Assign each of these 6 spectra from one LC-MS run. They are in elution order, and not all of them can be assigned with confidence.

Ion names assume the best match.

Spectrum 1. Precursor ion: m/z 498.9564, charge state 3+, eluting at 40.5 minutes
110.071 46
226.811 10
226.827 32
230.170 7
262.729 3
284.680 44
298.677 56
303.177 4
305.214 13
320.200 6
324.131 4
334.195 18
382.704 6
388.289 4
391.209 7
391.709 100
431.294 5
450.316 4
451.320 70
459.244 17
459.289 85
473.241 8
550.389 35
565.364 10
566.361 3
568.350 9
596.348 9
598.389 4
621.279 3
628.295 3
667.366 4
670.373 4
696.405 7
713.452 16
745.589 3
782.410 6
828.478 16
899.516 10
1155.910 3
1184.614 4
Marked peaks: 451.320 y1 +K(+304.21); 550.389 y2 +V; 713.452 y3 +Y; 828.478 y4 +D; 899.516 y5 +A; 459.289 b2 +(+304.21)-PG; 596.348 b3 +H; 298.677 b3 2+; 334.195 b4 2+ +A; 782.410 b5 +D; 391.709 b5 2+; 473.241 b6 2+ +Y; 382.704 b5-H2O 2+; 431.294 a2; 568.350 a3; 324.131 int. HAD; 110.071 Imm-H; 305.214 cleaved tag
Shortlist:
  (+304.21)-PGHADYVK(+304.21) 0.99
Protein's organism: Bdellovibrio bacteriovorus
Termini: one end was not made by the enzyme

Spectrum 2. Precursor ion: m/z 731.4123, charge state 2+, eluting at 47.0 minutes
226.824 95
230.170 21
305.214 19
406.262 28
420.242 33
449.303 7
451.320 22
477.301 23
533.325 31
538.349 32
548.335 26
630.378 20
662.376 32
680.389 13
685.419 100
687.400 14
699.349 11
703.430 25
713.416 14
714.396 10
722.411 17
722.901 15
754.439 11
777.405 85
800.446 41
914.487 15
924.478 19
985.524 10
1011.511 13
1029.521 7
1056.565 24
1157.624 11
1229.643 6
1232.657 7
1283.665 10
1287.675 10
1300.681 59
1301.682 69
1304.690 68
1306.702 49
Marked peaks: 451.320 y1 +K(+304.21); 538.349 y2 +S; 685.419 y3 +F; 800.446 y4 +N(+0.98); 914.487 y5 +N; 985.524 y6 +A; 1056.565 y7 +A; 406.262 b1 +(+304.21)-T; 477.301 b2 +A; 548.335 b3 +A; 662.376 b4 +N; 777.405 b5 +N(+0.98); 924.478 b6 +F; 1011.511 b7 +S; 449.303 a2; 722.411 precursor-H2O 2+; 722.901 precursor-NH3 2+; 305.214 cleaved tag
Shortlist:
  (+304.21)-TAANN(+0.98)FSK(+304.21) 0.99
Protein's organism: Bdellovibrio bacteriovorus

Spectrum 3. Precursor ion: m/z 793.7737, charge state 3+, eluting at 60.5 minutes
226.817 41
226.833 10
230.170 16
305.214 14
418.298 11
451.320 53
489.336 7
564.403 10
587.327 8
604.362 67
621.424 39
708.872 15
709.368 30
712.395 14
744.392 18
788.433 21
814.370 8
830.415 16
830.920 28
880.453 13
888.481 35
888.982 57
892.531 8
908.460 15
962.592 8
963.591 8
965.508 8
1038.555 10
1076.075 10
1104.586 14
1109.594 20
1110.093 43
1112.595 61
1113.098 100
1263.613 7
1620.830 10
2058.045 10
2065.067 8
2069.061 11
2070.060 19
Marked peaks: 451.320 y1 +K(+304.21); 564.403 y2 +I; 621.424 y3 +G; 962.592 y6 +QNV; 888.481 y13 2+; 418.298 b1 +(+304.21)-L; 489.336 b2 +A; 604.362 b3 +D; 587.327 b8 2+; 709.368 b10 2+ +ED; 830.415 b12 2+ +QN; 908.460 b14 2+ +VG; 305.214 cleaved tag; 830.920 b12 2+ iso1; 888.982 y13 2+ iso1; 963.591 y6 iso1
Shortlist:
  (+304.21)-LADLRGQN(+0.98)EDQNVGIK(+304.21) 0.65
  (+304.21)-LADLRGQ(+0.98)NEDQNVGIK(+304.21) 0.30
Same sequence; the site is what is uncertain.

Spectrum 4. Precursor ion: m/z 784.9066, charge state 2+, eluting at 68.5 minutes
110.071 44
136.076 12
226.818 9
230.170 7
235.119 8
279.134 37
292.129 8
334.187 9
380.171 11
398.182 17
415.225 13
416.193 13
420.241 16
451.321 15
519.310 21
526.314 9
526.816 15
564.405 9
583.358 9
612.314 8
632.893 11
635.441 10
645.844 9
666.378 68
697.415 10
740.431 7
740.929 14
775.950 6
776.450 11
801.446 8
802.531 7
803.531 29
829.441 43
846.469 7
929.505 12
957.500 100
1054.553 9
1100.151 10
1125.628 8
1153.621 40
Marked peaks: 279.134 y2 +PY; 416.193 y3 +H; 612.314 y5 +PV; 420.241 b1 +(+304.21)-D; 519.310 b2 +V; 666.378 b3 +F; 829.441 b4 +Y; 957.500 b5 +Q; 1054.553 b6 +P; 1153.621 b7 +V; 645.844 b8 2+ +H; 398.182 y3-H2O; 801.446 a4; 929.505 a5; 1125.628 a7; 235.119 int. HP; 292.129 int. YQ; 334.187 int. PVH; 110.071 Imm-H; 136.076 Imm-Y
Shortlist:
  (+304.21)-DVFYQPVHPY 0.99
Termini: one end was not made by the enzyme

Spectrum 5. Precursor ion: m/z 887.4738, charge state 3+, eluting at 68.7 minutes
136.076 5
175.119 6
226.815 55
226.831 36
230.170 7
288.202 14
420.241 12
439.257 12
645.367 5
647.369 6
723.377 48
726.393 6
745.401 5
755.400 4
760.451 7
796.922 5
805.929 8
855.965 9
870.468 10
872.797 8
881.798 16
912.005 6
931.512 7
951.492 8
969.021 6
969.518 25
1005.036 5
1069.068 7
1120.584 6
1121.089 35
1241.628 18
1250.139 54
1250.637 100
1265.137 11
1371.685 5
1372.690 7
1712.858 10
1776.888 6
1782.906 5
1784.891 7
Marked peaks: 175.119 y1 +R; 723.377 y6; 951.492 y8 +ID; 1371.685 y12; 1782.906 y17; 1120.584 y21 2+; 420.241 b1 +(+304.21)-D; 439.257 b5 2+; 726.393 b11 2+; 969.021 b16 2+; 755.400 y14-H2O 2+; 931.512 b6-NH3; 796.922 b13-NH3 2+; 136.076 Imm-Y; 969.518 b16 2+ iso1; 1121.089 y21 2+ iso1; 1372.690 y12 iso1
Shortlist:
  (+304.21)-DTSLRAPSGVYGTVIDAQVYSR picked at isotope +1 0.90
Protein's organism: Bdellovibrio bacteriovorus

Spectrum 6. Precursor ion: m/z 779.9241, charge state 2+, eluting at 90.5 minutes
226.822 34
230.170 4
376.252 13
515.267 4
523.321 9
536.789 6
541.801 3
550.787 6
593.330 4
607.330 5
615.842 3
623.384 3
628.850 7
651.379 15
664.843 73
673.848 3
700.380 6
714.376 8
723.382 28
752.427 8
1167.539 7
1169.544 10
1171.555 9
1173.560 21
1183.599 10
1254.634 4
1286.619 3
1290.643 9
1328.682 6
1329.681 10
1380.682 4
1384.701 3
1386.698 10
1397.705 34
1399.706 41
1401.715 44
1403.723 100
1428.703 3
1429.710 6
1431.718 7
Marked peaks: 1183.599 y10; 376.252 b1 +(+304.21)-A; 523.321 b2 +F; 651.379 b3 +Q; 1328.682 b9; 623.384 a3; 1329.681 b9 iso1
Shortlist:
  (+304.21)-AFQELNAIDVL plus a sodium ion in place of a proton (+21.982 Da), site not determined 0.40

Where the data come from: For digestion, trypsin was used. Instrument for these spectra: Orbitrap Fusion Lumos.